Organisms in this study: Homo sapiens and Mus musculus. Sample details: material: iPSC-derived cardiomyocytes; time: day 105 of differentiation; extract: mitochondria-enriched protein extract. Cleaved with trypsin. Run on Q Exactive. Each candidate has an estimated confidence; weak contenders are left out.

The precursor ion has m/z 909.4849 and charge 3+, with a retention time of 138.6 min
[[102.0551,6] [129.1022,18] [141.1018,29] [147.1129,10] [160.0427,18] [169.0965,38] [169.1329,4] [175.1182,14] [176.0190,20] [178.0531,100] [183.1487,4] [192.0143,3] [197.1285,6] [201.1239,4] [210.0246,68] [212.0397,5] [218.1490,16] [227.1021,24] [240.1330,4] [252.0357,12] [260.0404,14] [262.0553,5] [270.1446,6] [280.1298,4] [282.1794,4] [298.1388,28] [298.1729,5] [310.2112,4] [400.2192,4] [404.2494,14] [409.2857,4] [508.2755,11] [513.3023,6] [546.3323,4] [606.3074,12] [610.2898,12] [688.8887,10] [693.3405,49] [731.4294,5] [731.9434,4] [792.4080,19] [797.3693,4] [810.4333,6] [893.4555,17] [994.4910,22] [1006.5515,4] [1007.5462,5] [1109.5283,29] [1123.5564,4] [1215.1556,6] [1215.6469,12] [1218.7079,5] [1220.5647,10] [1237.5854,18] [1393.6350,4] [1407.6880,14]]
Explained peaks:
| m/z | ion |
|---|---|
| 147.1129 | y(1) +K |
| 218.1490 | y(2) +A |
| 404.2494 | y(4) +SV |
| 606.3074 | y(6) +SD |
| 693.3405 | y(7) +S |
| 792.4080 | y(8) +V |
| 893.4555 | y(9) +T |
| 1109.5283 | y(11) +DT |
| 1237.5854 | y(12) +Q |
| 1407.6880 | y(14) +GL |
| 1215.1556 | y(24)++ |
| 169.0965 | b(2) +AP |
| 298.1388 | b(3) +E |
| 508.2755 | b(5) +PI |
| 810.4333 | b(8) +SSK |
| 1006.5515 | b(10) +PV |
| 1218.7079 | b(12) +IV |
| 688.8887 | b(14)++ +TG |
| 129.1022 | y(1)-H2O |
| 201.1239 | y(2)-NH3 |
| 1220.5647 | y(12)-NH3 |
| 610.2898 | y(12)-H2O++ |
| 280.1298 | b(3)-H2O |
| 141.1018 | a(2) |
| 270.1446 | a(3) |
| 169.1329 | int PV-CO |
| 197.1285 | int PV |
| 227.1021 | int PE |
| 298.1729 | int PIS |
| 310.2112 | int PVI |
| 400.2192 | int SSKP |
| 513.3023 | int PISSK |
| 102.0551 | imm. E |
| 1007.5462 | b(10) isotope |
| 1215.6469 | y(24)++ isotope |
Top hit: APEPISSKPVIVTGLQDTTVSSDSVAK
Confidence: secure
Also possible: none close
Elemental formula: C118H200N30O43 | Error: -2.1 ppm | Matched intensity: 59% | Bond coverage: 17 of 26 | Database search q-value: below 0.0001 | Protein match: Titin (TTN, Q8WZ42) | Organism: Homo sapiens